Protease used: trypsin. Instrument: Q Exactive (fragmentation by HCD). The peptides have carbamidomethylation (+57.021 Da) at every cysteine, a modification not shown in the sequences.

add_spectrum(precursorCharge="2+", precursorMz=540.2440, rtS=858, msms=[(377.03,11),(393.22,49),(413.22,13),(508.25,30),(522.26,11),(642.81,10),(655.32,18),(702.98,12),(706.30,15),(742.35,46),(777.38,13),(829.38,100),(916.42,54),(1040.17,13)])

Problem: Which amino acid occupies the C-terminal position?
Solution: Arginine (R).

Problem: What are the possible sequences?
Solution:
1. YSSSFDAFR (prob. 99%)

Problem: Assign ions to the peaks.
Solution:
  829.38 y7+
  916.42 y8+
  393.22 y3+
  742.35 y6+
  508.25 y4+
  655.32 y5+

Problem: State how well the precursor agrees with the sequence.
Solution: Error +1.4 ppm vs. calculated m/z 540.2433.

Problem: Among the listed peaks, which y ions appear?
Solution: y3, y4, y5, y6, y7 and y8.